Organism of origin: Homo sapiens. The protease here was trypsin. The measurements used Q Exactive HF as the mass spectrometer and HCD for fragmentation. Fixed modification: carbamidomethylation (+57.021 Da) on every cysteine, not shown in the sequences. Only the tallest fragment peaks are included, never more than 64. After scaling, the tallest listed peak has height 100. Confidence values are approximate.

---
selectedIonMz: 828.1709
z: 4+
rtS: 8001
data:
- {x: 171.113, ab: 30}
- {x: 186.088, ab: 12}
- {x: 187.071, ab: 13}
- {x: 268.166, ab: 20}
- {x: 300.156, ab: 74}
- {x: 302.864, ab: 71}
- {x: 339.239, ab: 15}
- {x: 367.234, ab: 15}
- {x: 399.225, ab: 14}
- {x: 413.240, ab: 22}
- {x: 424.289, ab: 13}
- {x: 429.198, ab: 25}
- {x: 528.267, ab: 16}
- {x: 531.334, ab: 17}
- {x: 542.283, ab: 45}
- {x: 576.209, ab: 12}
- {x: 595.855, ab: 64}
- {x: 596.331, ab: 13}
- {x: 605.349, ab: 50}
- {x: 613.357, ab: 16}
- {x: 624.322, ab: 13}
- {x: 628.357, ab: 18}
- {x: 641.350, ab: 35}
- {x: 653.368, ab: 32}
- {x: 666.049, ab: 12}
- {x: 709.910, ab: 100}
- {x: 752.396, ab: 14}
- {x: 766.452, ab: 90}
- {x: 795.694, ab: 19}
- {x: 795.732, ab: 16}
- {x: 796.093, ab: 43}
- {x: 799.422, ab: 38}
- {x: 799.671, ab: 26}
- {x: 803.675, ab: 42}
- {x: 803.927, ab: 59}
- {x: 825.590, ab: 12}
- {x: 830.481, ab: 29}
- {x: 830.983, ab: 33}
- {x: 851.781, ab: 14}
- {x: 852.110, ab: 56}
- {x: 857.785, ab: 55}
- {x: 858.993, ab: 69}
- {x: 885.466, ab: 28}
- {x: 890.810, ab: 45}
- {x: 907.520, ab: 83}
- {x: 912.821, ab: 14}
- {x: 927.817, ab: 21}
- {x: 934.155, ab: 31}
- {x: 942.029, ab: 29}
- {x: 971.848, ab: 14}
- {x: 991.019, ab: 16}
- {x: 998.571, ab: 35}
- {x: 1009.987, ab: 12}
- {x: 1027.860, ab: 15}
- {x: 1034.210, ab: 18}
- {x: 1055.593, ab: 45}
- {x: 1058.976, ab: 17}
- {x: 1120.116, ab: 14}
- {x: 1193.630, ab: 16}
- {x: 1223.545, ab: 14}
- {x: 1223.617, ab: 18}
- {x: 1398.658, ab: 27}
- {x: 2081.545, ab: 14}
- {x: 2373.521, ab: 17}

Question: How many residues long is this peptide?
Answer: 29 amino acid residues.

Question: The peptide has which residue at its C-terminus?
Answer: Arginine, R.

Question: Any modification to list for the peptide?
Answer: Yes. On the peptide: oxidation on M9 and phosphorylation on S13.

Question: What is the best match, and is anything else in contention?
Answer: IGELEVGQM[Oxidation]ENIS[Phospho]PGQIIDEPIRPVNIPR [confident]

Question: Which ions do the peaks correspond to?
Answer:
mz,ion
709.910,y12^2
766.452,y13^2
907.520,y16^2
300.156,b3
858.993,y15^2
595.855,y10^2
803.927,parent-98^4 iso1
605.349,y16^3
1055.593,y19-98^2
542.283,b5
803.675,parent-98^4
641.350,b6
998.571,y18-98^2
830.983,y14^2 iso1
653.368,y11^2
171.113,b2
942.029,y17-98^2
830.481,y14^2
1398.658,b13-98
429.198,int GELE
413.240,b4
531.334,y9^2
991.019,y17^2
1193.630,y21-98^2
613.357,a6
399.225,int LEVG
1120.116,y20-98^2
187.071,int GE
186.088,int GQ

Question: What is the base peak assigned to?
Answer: m/z 709.910, ion y12^2, the last 12 residues (IDEPIRPVNIPR), charge 2+.